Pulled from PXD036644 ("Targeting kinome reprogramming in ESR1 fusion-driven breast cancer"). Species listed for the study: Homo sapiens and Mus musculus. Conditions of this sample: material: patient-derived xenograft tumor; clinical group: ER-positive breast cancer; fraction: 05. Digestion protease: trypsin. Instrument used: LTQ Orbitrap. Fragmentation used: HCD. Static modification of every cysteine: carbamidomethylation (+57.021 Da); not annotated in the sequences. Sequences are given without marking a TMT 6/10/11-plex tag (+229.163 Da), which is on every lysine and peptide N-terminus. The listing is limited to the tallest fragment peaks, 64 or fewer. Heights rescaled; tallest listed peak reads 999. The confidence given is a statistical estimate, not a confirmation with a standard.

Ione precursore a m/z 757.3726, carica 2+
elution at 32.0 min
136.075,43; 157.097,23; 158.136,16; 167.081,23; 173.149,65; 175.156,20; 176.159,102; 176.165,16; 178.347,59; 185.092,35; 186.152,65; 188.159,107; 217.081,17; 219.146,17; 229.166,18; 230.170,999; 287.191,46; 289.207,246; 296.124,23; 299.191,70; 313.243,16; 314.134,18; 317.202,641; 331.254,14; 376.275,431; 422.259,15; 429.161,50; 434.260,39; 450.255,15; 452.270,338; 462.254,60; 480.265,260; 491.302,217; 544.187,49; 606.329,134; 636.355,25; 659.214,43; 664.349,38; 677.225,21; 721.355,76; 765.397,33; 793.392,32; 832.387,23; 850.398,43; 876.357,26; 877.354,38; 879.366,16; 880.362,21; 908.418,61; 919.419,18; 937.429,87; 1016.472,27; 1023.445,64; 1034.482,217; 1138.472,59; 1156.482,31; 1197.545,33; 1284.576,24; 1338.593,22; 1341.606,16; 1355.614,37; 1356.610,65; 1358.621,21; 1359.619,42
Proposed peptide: SYPSEDDDK
Certainty: very high
Chemical formula: C59[13C]8H102N12[15N]2O25
Theoretical neutral mass: 1512.7350 Da
Explained intensity: 81%
Backbone bonds with an ion: 8 of 8
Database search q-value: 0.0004
Residues whose order the peaks leave open: none
Marked peaks: 230.170 is tag ion, 317.202 is b1, 376.275 is y1, 452.270 is a2, 480.265 is b2, 289.207 is a1, 1034.482 is y7, 491.302 is y2, 606.329 is y3, 937.429 is y6, 721.355 is y4, 1023.445 is b7, 908.418 is b6, 462.254 is b2-H2O, 1138.472 is b8, 429.161 is internal-PSED, 544.187 is internal-PSEDD, 850.398 is y5, 136.075 is imm(Y), 659.214 is internal-PSEDDD, 664.349 is b4, 185.092 is internal-PS, 765.397 is a5, 1197.545 is y8, 793.392 is b5, 1016.472 is y7-H2O, 636.355 is a4, 832.387 is y5-H2O, 157.097 is internal-PS-CO, 167.081 is internal-PS-H2O, 296.124 is internal-PSE-H2O, 919.419 is y6-H2O, 314.134 is internal-PSE, 217.081 is internal-SE